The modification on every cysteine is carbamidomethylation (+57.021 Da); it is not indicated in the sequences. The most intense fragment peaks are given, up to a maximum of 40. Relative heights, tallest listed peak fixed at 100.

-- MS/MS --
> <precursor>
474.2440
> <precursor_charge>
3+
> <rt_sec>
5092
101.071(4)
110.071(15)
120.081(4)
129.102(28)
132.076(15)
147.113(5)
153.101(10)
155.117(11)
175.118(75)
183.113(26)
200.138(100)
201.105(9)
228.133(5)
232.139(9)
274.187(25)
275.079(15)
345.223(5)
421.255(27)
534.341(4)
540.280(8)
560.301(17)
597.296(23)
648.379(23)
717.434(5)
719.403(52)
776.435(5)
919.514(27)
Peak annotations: y1 +R at 175.118 | y6 at 719.403 | y8 +SI at 919.514 | y9^2+ +C at 540.280 | y10^2+ +N at 597.296 | b2 +NI at 228.133 | a2 at 200.138 | internal-NC at 275.079
Peptide matches:
- NINCSISESLKR, probability 90%
PTMs: only the fixed ones
Explained intensity: 55%
Bonds covered: 5 of 11
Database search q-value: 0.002
Organism: Pseudomonas putida
Measured neutral mass: 1419.710 Da

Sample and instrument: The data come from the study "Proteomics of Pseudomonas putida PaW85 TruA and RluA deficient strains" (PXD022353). The sample is from Pseudomonas putida KT2440. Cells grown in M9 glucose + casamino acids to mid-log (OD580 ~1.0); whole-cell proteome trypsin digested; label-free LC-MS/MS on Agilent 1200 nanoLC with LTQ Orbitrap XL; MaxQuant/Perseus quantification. Recorded for this sample: strain: PaW85 (KT2440 isogenic); material: whole cells; genotype: rluA deletion; medium: M9 glucose + casamino acids; time: mid-log phase. The proteins had been digested by trypsin. Instrument | LTQ Orbitrap XL.